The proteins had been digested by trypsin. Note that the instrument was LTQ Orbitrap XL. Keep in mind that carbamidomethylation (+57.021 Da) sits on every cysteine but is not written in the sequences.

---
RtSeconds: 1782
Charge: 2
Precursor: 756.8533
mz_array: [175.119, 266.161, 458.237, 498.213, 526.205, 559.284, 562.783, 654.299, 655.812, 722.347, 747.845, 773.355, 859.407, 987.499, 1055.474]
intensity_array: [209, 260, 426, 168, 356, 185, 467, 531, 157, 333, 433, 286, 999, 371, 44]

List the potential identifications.
MAGEHKHYTPGER - 99%

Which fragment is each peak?
y(1) 175.119
y(4) 458.237
y(5) 559.284
y(6) 722.347
y(7) 859.407
y(8) 987.499
y(9)^2+ 562.783
y(11)^2+ 655.812
b(5) 526.205
b(6) 654.299
b(9) 1055.474
b(7)-H2O 773.355
a(5) 498.213
precursor-H2O^2+ 747.845
internal HK 266.161